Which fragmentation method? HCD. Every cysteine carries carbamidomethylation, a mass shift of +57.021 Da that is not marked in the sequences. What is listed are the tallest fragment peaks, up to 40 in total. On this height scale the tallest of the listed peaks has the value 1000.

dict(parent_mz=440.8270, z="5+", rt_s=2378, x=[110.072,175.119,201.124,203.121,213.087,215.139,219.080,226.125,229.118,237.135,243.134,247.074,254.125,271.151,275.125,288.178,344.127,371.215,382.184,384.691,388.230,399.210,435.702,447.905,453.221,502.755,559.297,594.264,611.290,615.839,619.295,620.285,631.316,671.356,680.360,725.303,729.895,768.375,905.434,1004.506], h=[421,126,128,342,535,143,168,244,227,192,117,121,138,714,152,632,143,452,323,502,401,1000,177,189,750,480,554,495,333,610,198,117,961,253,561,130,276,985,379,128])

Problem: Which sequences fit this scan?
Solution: RNQPDMVELLVHHGADVNR
Assignment confidence: 99%

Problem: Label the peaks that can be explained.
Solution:
mz,ion
110.07,immonium H
175.12,y(1)
201.12,int(VE-CO)
213.09,int(PD)
215.14,int(EL-CO)
219.08,int(DM-CO)
229.12,int(VE)
237.14,int(VH)
243.13,int(EL)
247.07,int(DM)
254.13,b(2)-NH3
271.15,b(2)
275.13,int(HH)
344.13,int(PDM)
371.22,a(3)
382.18,b(3)-NH3
384.69,y(7)++
388.23,y(3)
399.21,b(3)
453.22,y(8)++
502.76,y(9)++
559.30,y(10)++
594.26,b(5)-NH3
611.29,b(5)
615.84,y(11)++
631.32,y(6)
671.36,y(12)-H2O++
680.36,y(12)++
725.30,b(6)-NH3
729.90,y(13)++
768.38,y(7)
905.43,y(8)
1004.51,y(9)

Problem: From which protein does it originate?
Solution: Ankyrin repeat and SOCS box protein 6 (ASB6, Q9NWX5), residues 113 to 131.

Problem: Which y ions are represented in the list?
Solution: y1, y3, y6, y7, y8, y9, y10, y11, y12 and y13.